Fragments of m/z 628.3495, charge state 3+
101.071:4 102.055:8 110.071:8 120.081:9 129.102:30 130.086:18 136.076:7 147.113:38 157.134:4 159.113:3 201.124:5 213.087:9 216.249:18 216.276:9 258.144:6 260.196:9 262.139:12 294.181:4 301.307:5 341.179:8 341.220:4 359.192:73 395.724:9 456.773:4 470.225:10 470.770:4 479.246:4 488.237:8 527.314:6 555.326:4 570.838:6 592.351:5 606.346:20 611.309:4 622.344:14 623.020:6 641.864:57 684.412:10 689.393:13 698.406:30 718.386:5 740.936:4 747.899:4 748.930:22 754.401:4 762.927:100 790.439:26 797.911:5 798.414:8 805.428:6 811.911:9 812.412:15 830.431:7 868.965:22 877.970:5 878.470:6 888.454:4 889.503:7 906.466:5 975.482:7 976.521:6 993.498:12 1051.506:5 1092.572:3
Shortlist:
- RVREAQSLISAAIEPDK	confident, 99%
Modified residues: none | Theoretical neutral mass: 1882.0272 Da | Intensity explained: 64% | Bond coverage: 8 of 16 | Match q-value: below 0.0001 | Species: Mus musculus | Residues the ladder does not order: R1-L8, S10-A11
Identified fragments: 101.07 imm(Q), 102.06 imm(E), 120.08 b2-NH3^2, 129.10 y1-H2O, 130.09 y1-NH3, 147.11 y1, 201.12 internal SL, 213.09 internal PD, 262.14 y2, 341.18 y3-H2O, 359.19 y3, 470.23 y4-H2O, 470.77 b8^2, 488.24 y4, 527.31 b9^2, 606.35 b11^2, 622.34 parent-H2O^3, 641.86 b12^2, 698.41 b13^2, 762.93 b14^2, 805.43 y15-H2O^2, 812.41 y8-H2O, 830.43 y8, 868.97 b16^2

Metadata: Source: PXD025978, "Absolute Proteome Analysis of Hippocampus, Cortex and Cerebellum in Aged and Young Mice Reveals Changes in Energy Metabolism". The sample derives from Mus musculus. Conditions of this sample: strain: C57BL/10J; extract: SDS lysate, MED FASP LysC and trypsin digest. The protein sample was treated with trypsin for digestion. How were the spectra acquired? On Q Exactive HF, using HCD.